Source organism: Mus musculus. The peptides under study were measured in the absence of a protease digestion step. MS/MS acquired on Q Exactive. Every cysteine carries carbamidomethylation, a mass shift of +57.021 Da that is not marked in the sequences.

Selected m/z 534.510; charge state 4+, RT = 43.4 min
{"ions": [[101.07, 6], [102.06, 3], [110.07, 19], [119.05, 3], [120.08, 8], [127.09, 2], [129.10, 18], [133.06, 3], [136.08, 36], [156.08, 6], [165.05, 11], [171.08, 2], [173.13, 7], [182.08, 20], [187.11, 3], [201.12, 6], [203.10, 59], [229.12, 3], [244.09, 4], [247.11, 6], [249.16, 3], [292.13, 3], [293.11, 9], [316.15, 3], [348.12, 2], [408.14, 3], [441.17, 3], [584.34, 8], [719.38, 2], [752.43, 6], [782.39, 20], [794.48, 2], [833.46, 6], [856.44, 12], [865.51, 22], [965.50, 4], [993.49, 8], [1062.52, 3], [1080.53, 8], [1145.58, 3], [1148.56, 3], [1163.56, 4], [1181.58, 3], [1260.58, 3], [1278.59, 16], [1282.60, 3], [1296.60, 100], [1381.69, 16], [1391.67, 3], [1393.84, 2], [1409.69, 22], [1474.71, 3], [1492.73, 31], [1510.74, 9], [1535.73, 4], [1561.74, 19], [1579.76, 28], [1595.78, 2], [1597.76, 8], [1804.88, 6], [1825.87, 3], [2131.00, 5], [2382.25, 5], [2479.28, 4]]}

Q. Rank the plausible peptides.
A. LRFQSSHHSTDITSLDQY
Estimated confidence: secure, 99%

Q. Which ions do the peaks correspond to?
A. b11 = 1296.60; imm Y = 136.08; b13-H2O = 1492.73; b14-H2O = 1579.76; b12 = 1409.69; y1 = 182.08; imm H = 110.07; a12 = 1381.69; b11-H2O = 1278.59; b7 = 856.44; y2-NH3 = 293.11; b13 = 1510.74; b8 = 993.49; b14 = 1597.76; imm F = 120.08; b9 = 1080.53; SL-CO internal = 173.13; SL internal = 201.12; imm Q = 101.07; a8 = 965.50; DQ internal = 244.09; b10-H2O = 1163.56; DI internal = 229.12; y2-H2O = 292.13; b10 = 1181.58; y3-NH3 = 408.14; HSTD internal = 441.17; b9-H2O = 1062.52; b16 = 1825.87; SLD internal = 316.15; b12-H2O = 1391.67; b2-NH3^2 = 127.09; b6 = 719.38

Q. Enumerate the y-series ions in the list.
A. y1.

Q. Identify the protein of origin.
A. Endoplasmin (Hsp90b1, P08113), residues 510 to 527.

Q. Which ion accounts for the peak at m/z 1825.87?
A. The peak at m/z 1825.87 comes from b16, that is, the first 16 residues (LRFQSSHHSTDITSLD), charge 1+.

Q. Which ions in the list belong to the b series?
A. b6, b7, b8, b9, b10, b11, b12, b13, b14 and b16.